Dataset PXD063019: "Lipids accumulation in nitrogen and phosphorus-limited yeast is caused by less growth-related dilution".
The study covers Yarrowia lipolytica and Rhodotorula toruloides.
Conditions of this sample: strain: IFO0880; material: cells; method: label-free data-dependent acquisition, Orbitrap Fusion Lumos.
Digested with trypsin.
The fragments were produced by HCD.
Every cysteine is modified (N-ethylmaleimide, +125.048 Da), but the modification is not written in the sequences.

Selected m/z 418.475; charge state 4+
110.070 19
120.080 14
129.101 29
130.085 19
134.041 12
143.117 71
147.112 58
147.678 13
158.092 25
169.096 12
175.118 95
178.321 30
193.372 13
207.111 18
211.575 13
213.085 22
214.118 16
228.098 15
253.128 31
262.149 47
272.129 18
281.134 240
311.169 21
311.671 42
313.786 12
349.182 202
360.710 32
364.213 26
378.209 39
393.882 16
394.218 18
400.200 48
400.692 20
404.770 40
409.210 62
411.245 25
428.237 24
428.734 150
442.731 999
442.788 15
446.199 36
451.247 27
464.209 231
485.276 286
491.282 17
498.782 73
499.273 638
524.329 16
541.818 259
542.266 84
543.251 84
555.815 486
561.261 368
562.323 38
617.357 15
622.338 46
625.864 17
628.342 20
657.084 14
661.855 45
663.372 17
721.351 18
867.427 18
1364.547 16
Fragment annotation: 442.731: b7++, 499.273: b8++, 555.815: b9++, 561.261: y5, 281.134: y5++, 464.209: y4, 349.182: y3, 175.118: y1, 543.251: y5-H2O, 262.149: y2, 661.855: b11++, 378.209: b6++, 446.199: y4-H2O, 158.092: y1-NH3, 213.085: int PD, 272.129: y5-H2O++, 867.427: b7-NH3, 394.218: y7++, 120.080: b2-NH3++
Proposed peptide: VRVDREEILPDSSR [almost certain, 99%]
Elemental formula: C69H119N23O25; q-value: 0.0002; Stretches of unproven order: V1-E6